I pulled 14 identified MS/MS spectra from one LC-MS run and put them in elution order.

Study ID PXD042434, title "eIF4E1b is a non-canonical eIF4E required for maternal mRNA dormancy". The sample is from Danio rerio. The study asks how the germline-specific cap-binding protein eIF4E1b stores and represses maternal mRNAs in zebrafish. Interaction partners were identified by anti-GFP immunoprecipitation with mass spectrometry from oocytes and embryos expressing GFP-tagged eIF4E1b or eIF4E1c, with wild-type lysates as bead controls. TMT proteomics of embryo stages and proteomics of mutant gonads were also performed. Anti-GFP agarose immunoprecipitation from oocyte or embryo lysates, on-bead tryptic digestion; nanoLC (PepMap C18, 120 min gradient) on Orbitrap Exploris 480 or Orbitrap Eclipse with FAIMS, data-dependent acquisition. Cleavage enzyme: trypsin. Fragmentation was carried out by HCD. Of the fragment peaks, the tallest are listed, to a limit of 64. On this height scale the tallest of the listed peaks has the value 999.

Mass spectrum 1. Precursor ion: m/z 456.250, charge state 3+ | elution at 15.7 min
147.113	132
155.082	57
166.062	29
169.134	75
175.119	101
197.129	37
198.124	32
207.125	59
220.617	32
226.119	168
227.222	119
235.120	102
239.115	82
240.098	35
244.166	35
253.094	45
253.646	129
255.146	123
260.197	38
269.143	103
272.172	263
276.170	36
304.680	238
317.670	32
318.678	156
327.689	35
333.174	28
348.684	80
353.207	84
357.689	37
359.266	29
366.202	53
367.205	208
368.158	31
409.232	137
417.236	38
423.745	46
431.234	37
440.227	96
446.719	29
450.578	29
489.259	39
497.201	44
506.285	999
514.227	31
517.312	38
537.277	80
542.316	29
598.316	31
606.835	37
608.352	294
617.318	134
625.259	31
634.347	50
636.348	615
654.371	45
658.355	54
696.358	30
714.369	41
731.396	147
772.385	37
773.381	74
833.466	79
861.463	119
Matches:
- GPERPVPQPHPR | 0.99
PTMs: none; Monoisotopic mass: 1365.7266 Da; Observed mass: 1365.728 Da
Peak identities:
506.285	y4
636.348	b6
608.352	a6
272.172	y2
367.205	b7++
226.119	internal PQ
318.678	b6++
731.396	y6
409.232	y3
617.318	y5-NH3
253.646	y4++
255.146	y2-NH3
861.463	b8
269.143	b5++
235.120	internal PH
175.119	y1
440.227	b4
537.277	b5
833.466	a8
169.134	internal PV-CO
207.125	internal PH-CO
155.082	b2
366.202	y6++
634.347	y5
714.369	y6-NH3
489.259	y4-NH3
431.234	b8++
197.129	internal PV
606.835	y10++
357.689	y6-NH3++
198.124	internal PQ-CO
220.617	b4++
598.316	y10-NH3++
450.578	precursor-NH3+++
542.316	y9++

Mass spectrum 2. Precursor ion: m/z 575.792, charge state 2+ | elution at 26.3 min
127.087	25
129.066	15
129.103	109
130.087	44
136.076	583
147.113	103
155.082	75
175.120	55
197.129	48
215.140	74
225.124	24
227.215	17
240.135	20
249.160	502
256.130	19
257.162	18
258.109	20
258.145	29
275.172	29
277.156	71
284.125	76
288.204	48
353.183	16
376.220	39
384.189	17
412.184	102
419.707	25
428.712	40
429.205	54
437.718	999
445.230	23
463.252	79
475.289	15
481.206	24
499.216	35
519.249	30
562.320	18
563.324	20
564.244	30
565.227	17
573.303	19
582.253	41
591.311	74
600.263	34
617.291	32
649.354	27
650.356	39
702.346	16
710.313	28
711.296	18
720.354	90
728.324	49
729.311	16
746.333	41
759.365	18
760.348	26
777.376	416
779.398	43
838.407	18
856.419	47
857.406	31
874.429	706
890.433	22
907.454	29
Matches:
- LYPGEQSTQK | 0.99
PTMs: none; Monoisotopic mass: 1149.5666 Da; Observed mass: 1149.569 Da
Peak identities:
437.718	y8++
874.429	y8
136.076	immonium Y
249.160	a2
777.376	y7
129.103	y1-H2O
147.113	y1
412.184	internal PGEQ
720.354	y6
463.252	y4
284.125	internal PGE
155.082	internal PG
591.311	y5
277.156	b2
429.205	y8-NH3++
856.419	y8-H2O
130.087	y1-NH3
428.712	y8-H2O++
376.220	y3
499.216	internal PGEQS
600.263	internal PGEQST
857.406	y8-NH3
519.249	y9++
258.145	y2-NH3
275.172	y2
760.348	y7-NH3
127.087	internal PG-CO
258.109	internal EQ
573.303	y5-H2O
759.365	y7-H2O
257.162	y2-H2O
702.346	y6-H2O

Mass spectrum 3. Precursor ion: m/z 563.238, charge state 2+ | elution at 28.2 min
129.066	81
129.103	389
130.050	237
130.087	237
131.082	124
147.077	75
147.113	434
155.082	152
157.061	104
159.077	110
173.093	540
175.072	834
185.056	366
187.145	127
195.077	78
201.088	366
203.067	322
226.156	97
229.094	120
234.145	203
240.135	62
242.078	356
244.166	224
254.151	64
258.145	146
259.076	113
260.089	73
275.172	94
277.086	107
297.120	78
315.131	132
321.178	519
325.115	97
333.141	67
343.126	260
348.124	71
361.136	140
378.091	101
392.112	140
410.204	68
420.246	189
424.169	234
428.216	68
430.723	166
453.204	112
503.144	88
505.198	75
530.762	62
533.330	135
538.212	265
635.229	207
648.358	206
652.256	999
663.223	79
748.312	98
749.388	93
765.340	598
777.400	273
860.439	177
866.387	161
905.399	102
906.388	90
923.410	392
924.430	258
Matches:
- DSGTINNC[+45.9877]QK | 0.90
Observed mass: 1124.461 Da
Peak identities:
652.256	y5
175.072	a2
765.340	y6
147.113	y1
923.410	y8
129.103	y1-H2O
185.056	b2-H2O
242.078	b3-H2O
203.067	b2
538.212	y4
343.126	b4-H2O
130.087	y1-NH3
424.169	y3
635.229	y5-NH3
866.387	y7
258.145	y2-NH3
361.136	b4
131.082	internal GT-CO
229.094	internal NN
453.204	y8-H2O++
159.077	internal GT
905.399	y8-H2O
378.091	internal NNC[+45.9877]
748.312	y6-NH3
275.172	y2
906.388	y8-NH3
260.089	b3
333.141	a4
Looks chimeric with: AEM[+15.9949]EDLVSSK (2+, m/z 562.76): b2 201.088, y2 234.145, y3 321.178, b3 348.124, y4 420.246, y5 533.330, y6 648.358, y7 777.400

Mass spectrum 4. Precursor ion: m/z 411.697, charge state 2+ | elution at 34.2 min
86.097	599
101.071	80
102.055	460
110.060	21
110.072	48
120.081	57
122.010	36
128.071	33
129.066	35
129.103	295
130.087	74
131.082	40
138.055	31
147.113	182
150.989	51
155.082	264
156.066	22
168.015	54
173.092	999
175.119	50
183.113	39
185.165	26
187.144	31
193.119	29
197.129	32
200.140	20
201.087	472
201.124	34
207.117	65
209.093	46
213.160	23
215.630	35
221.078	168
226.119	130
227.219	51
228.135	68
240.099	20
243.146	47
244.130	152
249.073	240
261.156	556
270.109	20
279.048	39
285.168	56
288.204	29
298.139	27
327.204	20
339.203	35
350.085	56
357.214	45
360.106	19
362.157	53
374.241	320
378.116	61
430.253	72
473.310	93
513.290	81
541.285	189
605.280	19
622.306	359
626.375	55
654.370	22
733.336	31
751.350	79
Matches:
- AEC[+45.9877]VINK | 0.90
Observed mass: 821.379 Da
Peak identities:
173.092	a2
86.097	immonium L/I
261.156	y2
201.087	b2
102.055	immonium E
622.306	y5
374.241	y3
129.103	y1-H2O
249.073	internal C[+45.9877]V
147.113	y1
221.078	internal C[+45.9877]V-CO
244.130	y2-NH3
473.310	y4
751.350	y6
130.087	y1-NH3
228.135	internal IN
378.116	internal EC[+45.9877]V
350.085	b3
362.157	internal C[+45.9877]VI
243.146	y2-H2O
357.214	y3-NH3
279.048	internal EC[+45.9877]
733.336	y6-H2O
185.165	internal VI-CO
213.160	internal VI
200.140	internal IN-CO
327.204	internal VIN
605.280	y5-NH3
360.106	internal EC[+45.9877]V-H2O

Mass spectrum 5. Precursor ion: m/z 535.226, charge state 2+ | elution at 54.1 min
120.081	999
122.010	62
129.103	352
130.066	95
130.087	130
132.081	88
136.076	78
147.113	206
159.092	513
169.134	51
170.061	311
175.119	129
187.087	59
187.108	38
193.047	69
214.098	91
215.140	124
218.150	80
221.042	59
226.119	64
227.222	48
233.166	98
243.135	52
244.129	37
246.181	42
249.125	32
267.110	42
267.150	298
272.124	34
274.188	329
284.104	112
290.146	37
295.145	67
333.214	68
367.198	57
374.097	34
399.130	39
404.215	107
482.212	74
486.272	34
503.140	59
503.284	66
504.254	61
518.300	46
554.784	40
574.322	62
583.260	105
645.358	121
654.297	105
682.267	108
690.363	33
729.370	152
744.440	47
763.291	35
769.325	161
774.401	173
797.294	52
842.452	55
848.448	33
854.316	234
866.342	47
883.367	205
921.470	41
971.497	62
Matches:
- WNDATC[+45.9877]SVK | 0.90
Observed mass: 1068.437 Da
Peak identities:
159.092	immonium W
129.103	y1-H2O
147.113	y1
883.367	y8
769.325	y7
130.087	y1-NH3
284.104	b2-NH3
654.297	y6
583.260	y5
482.212	y4
333.214	y3
866.342	y8-NH3
246.181	y2
399.130	b3-NH3

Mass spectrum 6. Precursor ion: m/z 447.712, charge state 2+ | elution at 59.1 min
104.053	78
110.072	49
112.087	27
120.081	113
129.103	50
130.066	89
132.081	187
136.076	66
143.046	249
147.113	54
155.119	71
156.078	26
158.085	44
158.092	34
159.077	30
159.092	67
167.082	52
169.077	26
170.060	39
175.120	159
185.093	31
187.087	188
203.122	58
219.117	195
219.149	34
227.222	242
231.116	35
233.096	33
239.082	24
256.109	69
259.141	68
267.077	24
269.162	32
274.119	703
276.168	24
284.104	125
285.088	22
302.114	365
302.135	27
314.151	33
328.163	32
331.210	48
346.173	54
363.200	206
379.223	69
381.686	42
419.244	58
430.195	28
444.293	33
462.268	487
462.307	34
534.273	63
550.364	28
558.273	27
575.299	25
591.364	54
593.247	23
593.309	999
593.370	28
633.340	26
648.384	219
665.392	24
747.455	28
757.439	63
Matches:
- DWMVSTR | 0.99
PTMs: none; Monoisotopic mass: 893.4065 Da; Observed mass: 893.409 Da
Peak identities:
593.309	y5
274.119	a2
462.268	y4
302.114	b2
363.200	y3
175.120	y1
284.104	b2-H2O
104.053	immonium M
259.141	y2-NH3
159.092	immonium W
203.122	internal MV-CO
346.173	y3-NH3
381.686	y6-NH3++
231.116	internal MV
158.092	y1-NH3
112.087	immonium R-NH3
575.299	y5-H2O
276.168	y2

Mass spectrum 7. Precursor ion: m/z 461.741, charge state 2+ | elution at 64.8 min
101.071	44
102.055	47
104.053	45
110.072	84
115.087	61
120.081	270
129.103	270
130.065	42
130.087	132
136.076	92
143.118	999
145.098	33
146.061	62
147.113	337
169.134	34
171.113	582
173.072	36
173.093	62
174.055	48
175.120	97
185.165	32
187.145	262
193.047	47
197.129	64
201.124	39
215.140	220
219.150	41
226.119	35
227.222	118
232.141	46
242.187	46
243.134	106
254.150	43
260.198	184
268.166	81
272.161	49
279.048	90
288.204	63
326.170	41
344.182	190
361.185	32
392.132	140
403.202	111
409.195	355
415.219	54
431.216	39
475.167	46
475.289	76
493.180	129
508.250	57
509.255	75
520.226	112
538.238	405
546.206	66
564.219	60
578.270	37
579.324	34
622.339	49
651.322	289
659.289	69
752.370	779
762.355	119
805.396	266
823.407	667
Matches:
- VATLEC[+45.9877]LK | 0.90
Observed mass: 921.467 Da
Peak identities:
143.118	a2
752.370	y6
823.407	y7
171.113	b2
538.238	y4
409.195	y3
147.113	y1
651.322	y5
129.103	y1-H2O
805.396	y7-H2O
187.145	internal TL-CO
215.140	internal TL
344.182	internal TLE
260.198	y2
392.132	internal LEC[+45.9877]
130.087	y1-NH3
493.180	internal TLEC[+45.9877]
520.226	y4-H2O
403.202	y7-H2O++
243.134	internal LE
279.048	internal EC[+45.9877]
197.129	internal TL-H2O
173.093	internal AT
415.219	internal ATLE
272.161	b3
102.055	immonium E
242.187	y2-H2O
254.150	b3-H2O
326.170	internal TLE-H2O
145.098	internal AT-CO

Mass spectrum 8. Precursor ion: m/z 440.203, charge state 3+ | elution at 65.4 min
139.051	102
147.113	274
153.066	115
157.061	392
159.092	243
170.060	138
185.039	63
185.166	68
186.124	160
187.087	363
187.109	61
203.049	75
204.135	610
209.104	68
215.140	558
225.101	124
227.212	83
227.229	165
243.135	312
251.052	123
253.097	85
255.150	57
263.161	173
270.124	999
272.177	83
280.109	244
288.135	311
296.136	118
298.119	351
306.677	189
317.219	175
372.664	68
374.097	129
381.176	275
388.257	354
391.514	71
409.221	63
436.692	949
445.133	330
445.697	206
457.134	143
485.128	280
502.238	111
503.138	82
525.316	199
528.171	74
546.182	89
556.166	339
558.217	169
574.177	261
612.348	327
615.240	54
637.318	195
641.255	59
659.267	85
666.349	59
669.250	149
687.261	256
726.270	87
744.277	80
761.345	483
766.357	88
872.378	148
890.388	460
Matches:
- EWIEC[+45.9877]SHAIGK | 0.90
Observed mass: 1317.587 Da
Peak identities:
436.692	y8-H2O++
204.135	y2
215.140	internal IE-CO
761.345	y7
890.388	y8
388.257	y4
298.119	b2-H2O
445.133	internal C[+45.9877]SHA
612.348	y6
243.135	internal IE
288.135	a2
381.176	y7++
147.113	y1
159.092	immonium W
445.697	y8++
525.316	y5
306.677	y6++
317.219	y3
263.161	y5++
186.124	y2-H2O
872.378	y8-H2O
374.097	internal C[+45.9877]SH
225.101	internal SH
296.136	internal SHA
502.238	y9++
503.138	internal EC[+45.9877]SH
372.664	y7-NH3++
209.104	internal HA
409.221	internal SHAI
187.109	y2-NH3

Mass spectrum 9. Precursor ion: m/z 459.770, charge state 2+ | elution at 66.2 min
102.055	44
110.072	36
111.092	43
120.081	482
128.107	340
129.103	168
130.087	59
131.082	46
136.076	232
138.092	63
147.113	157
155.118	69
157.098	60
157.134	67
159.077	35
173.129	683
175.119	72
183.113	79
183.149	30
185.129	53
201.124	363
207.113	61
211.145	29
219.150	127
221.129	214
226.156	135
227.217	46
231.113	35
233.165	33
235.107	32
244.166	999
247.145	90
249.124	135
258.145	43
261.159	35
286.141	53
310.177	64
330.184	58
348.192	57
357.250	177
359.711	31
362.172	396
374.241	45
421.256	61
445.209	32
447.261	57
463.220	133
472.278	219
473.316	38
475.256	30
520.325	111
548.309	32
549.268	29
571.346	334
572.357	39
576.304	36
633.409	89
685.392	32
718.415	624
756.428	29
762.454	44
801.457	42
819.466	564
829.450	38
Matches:
- VTFVDLPK | 0.99
PTMs: none; Monoisotopic mass: 917.5222 Da; Observed mass: 917.525 Da
Peak identities:
244.166	y2
173.129	a2
718.415	y6
819.466	y7
120.081	immonium F
362.172	internal FVD
201.124	b2
571.346	y5
472.278	y4
221.129	internal TF-CO
357.250	y3
129.103	y1-H2O
147.113	y1
226.156	y2-H2O
249.124	internal TF
463.220	internal TFVD
219.150	internal FV-CO
247.145	internal FV
183.113	b2-H2O
130.087	y1-NH3
330.184	b3-H2O
447.261	b4
348.192	b3
801.457	y7-H2O
231.113	internal TF-H2O
359.711	y6++
475.256	internal FVDL
183.149	internal LP-CO
211.145	internal LP
Looks chimeric with: VGEIVVFR (2+, m/z 459.77): b2 157.098, y1 175.119, b3 286.141, y3 421.256, y4 520.325, y5 633.409, y6 762.454

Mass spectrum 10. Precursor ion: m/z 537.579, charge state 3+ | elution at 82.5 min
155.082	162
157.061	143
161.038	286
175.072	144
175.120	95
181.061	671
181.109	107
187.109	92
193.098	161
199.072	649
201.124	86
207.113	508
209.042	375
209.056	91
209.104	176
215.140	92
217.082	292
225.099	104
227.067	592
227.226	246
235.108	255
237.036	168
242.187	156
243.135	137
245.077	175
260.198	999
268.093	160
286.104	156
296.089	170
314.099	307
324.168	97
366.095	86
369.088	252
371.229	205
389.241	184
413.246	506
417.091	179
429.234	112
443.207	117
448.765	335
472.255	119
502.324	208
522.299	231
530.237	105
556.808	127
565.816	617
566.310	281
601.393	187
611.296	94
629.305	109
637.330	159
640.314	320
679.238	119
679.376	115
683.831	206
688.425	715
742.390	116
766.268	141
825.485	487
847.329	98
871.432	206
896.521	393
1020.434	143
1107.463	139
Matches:
- EDSC[+45.9877]SFAHSVIELK | 0.90
Observed mass: 1609.715 Da
Peak identities:
260.198	y2
688.425	y6
565.816	y10++
227.067	b2-H2O
207.113	internal SF-CO
413.246	y7++
825.485	y7
896.521	y8
209.042	internal SC[+45.9877]-CO
448.765	y8++
640.314	y11++
314.099	b3-H2O
217.082	a2
235.108	internal SF
522.299	y9++
502.324	y4
683.831	y12++
371.229	y3-H2O
601.393	y5
389.241	y3
209.104	internal AH
245.077	b2
237.036	internal SC[+45.9877]
242.187	y2-H2O
243.135	internal IE
556.808	y10-H2O++
443.207	internal SFAH
429.234	internal SVIE
181.109	internal AH-CO
225.099	internal HS
324.168	internal HSV
187.109	internal SV
215.140	internal IE-CO

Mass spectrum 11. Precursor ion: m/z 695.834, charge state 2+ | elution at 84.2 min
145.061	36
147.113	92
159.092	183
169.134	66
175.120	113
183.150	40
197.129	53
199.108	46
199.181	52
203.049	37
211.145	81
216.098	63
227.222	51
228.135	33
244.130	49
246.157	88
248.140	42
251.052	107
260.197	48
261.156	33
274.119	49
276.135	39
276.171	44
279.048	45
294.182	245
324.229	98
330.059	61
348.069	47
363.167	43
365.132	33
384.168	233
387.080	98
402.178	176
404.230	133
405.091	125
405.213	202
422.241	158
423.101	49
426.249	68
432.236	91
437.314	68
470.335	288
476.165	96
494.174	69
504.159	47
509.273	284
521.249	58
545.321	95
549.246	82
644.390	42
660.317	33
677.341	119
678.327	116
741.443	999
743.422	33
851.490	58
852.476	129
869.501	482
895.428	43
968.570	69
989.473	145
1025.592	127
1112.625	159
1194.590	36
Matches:
- EC[+45.9877]SGVQPVLWAR | 0.90
Observed mass: 1389.653 Da
Peak identities:
741.443	y6
869.501	y7
159.092	immonium W
1112.625	y10
852.476	y7-NH3
1025.592	y9
405.091	b4-H2O
175.120	y1
251.052	a2
545.321	y4
432.236	y3
246.157	y2
968.570	y8
169.134	internal PV-CO
197.129	internal PV
244.130	internal SGV
423.101	b4
504.159	b5-H2O
348.069	b3-H2O
279.048	b2
644.390	y5
145.061	internal SG
228.135	internal VQ

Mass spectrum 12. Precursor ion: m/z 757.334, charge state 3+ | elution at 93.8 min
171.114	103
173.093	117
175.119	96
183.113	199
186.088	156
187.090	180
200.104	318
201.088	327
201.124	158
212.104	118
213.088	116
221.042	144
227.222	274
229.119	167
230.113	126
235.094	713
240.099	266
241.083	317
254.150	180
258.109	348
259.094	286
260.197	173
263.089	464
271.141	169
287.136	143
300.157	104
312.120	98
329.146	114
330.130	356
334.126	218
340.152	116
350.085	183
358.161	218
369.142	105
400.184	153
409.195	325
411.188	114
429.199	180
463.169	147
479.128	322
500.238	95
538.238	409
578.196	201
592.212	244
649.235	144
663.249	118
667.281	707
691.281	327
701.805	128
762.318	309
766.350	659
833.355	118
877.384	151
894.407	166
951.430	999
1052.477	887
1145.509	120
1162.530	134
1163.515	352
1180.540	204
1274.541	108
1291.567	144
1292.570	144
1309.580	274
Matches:
- LC[+45.9877]AEEVAAQEQTGQVEEC[+45.9877]LK | 0.90
Observed mass: 2268.980 Da
Peak identities:
951.430	y8
1052.477	y9
235.094	a2
667.281	y5
766.350	y6
263.089	b2
538.238	y4
330.130	internal AEE
1163.515	y10-NH3
258.109	internal QE
201.088	internal AE
691.281	b6
409.195	y3
479.128	internal C[+45.9877]AEE
200.104	internal AQ
241.083	internal EE-H2O
762.318	b7
259.094	internal EE
1309.580	y11
240.099	internal QE-H2O
592.212	b5
334.126	b3
358.161	internal EEV
1180.540	y10
350.085	internal C[+45.9877]AE
429.199	internal AEEV
260.197	y2
271.141	internal AAQ
229.119	internal EV
894.407	y7
201.124	internal EV-CO
186.088	internal GQ
400.184	internal AAQE
877.384	y7-NH3
463.169	b4
1292.570	y11-H2O M+1
1291.567	y11-H2O
221.042	internal C[+45.9877]A
287.136	internal QTG
1162.530	y10-H2O
230.113	internal QT
212.104	internal QT-H2O
833.355	b8
173.093	internal AE-CO
340.152	internal EEV-H2O
329.146	internal AQE
300.157	internal EVA
171.114	internal VA
312.120	internal AEE-H2O

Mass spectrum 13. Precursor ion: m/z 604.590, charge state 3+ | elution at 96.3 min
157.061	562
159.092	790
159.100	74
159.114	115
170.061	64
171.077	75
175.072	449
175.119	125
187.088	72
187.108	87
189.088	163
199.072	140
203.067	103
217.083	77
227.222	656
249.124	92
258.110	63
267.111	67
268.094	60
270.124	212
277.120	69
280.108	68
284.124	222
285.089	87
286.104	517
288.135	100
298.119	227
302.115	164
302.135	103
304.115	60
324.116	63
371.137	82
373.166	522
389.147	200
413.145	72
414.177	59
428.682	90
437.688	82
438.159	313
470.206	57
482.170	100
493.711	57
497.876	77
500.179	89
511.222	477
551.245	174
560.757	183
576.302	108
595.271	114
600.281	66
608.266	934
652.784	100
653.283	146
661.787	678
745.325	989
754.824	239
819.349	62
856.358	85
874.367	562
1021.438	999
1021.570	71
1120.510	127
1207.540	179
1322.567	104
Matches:
- SSEWDSVFEHGLGGC[+45.9877]R | 0.90
Observed mass: 1810.748 Da
Peak identities:
1021.438	y9
745.325	y7
608.266	y6
159.092	immonium W
661.787	y12++
157.061	b2-H2O
874.367	y8
373.166	y7++
286.104	b3-H2O
511.222	y9++
175.072	b2
438.159	y4
754.824	y13++
284.124	internal DSV-H2O
389.147	internal WDS
560.757	y10++
1207.540	y11
551.245	y5
302.115	internal WD
189.088	internal SE-CO
653.283	y12-H2O++ M+1
199.072	internal SE-H2O
1120.510	y10
175.119	y1
159.114	internal SV-CO
595.271	y11-H2O++
1322.567	y12
203.067	internal DS
302.135	internal DSV
652.784	y12-H2O++
249.124	internal FE-CO
428.682	y8-H2O++
187.108	internal SV
856.358	y8-H2O
437.688	y8++
371.137	internal WDS-H2O
217.083	internal SE
277.120	internal FE
267.111	internal EH
324.116	y2
819.349	y14++
304.115	b3
414.177	internal FEH

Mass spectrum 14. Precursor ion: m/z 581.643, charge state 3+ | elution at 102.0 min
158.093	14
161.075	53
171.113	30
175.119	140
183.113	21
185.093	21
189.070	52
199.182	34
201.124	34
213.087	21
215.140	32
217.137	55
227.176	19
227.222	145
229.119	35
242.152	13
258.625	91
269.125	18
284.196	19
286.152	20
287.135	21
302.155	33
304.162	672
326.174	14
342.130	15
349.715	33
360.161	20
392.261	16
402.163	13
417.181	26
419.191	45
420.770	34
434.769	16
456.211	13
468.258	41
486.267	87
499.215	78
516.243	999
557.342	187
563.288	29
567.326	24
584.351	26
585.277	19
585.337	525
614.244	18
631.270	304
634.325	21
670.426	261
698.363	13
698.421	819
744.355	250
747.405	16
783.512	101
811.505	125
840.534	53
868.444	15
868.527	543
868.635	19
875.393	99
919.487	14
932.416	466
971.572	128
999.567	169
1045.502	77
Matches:
- RELSVLLGMLDPDER | 0.99
PTMs: none; Monoisotopic mass: 1741.9033 Da; Observed mass: 1741.907 Da
Peak identities:
516.243	y4
698.421	b6
304.162	y2
868.527	b8
585.337	b5
932.416	y8
631.270	y5
670.426	a6
744.355	y6
557.342	a5
999.567	b9
175.119	y1
971.572	a9
811.505	b7
783.512	a7
875.393	y7
258.625	y4++
486.267	b4
499.215	y4-NH3
1045.502	y9
840.534	a8
161.075	internal GM-CO
189.070	internal GM
419.191	y3
468.258	b4-H2O
229.119	internal LD
201.124	internal LS
199.182	internal LL-CO
302.155	internal LGM
349.715	b6++
171.113	internal LG
417.181	internal GMLD
567.326	b5-H2O
213.087	internal DP
183.113	internal LS-H2O
287.135	y2-NH3
185.093	internal DP-CO
360.161	internal MLD
286.152	b2
284.196	internal LLG
227.176	internal LL
269.125	b2-NH3
614.244	y5-NH3
434.769	b8++
342.130	internal PDE
158.093	y1-NH3
326.174	internal LDP
402.163	y3-NH3